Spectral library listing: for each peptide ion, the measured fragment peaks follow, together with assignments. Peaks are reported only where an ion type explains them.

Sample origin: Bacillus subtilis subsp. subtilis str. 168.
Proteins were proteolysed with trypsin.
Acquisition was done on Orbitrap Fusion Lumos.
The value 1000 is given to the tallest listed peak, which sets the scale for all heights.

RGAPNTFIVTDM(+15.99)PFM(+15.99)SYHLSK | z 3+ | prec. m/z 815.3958
[120.08,269] [imm(F)]
[216.10,129] [internal NT]
[234.14,217] [y2]
[372.69,238] [b7^2+]
[429.23,181] [b8^2+]
[478.77,194] [b9^2+]
[484.29,171] [y4]
[563.27,293] [y9^2+]
[597.31,374] [b6]
[636.79,160] [y10^2+]
[637.29,175] [y10^2+ iso1]
[744.38,649] [b7]
[744.83,172] [y12^2+]
[794.06,1000] [precursor-CH4SO^3+]
[809.72,275] [precursor-NH3^3+]
[829.47,139] [a8]
[857.46,746] [b8]
[881.42,178] [y7]
[956.53,231] [b9]
[1049.48,197] [b18^2+]
[1061.54,150] [y9-CH4SO]
[1125.54,517] [y9]
[1172.60,237] [b11]
[1173.61,287] [b11 iso1]
[1319.64,172] [b12]
[1320.64,185] [b12 iso1]
[1523.71,128] [y13-CH4SO]
Reliability: high, 99%

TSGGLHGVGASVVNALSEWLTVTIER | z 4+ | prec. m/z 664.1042
[159.09,303] [imm(W)]
[417.25,168] [y3]
[503.26,150] [b12-H2O^2+]
[509.29,91] [y8^2+]
[512.26,111] [b12^2+]
[518.29,604] [y4]
[561.80,192] [b13^2+]
[617.36,419] [y5]
[618.82,227] [b14^2+]
[654.34,544] [b15^2+]
[659.85,191] [precursor-NH3^4+]
[660.10,83] [precursor-NH3^4+ iso1]
[710.88,167] [b16^2+]
[718.41,1000] [y6]
[754.40,103] [b17^2+]
[809.91,150] [b18-H2O^2+]
[818.92,174] [b18^2+]
[819.42,198] [b18^2+ iso1]
[831.49,348] [y7]
[837.42,82] [b10]
[906.44,96] [b11-H2O]
[911.96,163] [b19^2+]
[924.45,121] [b11]
[1005.51,136] [b12-H2O]
[1017.57,240] [y8]
[1023.52,193] [b12]
[1146.61,115] [y9]
[1233.64,127] [y10]
Reliability: high, 99%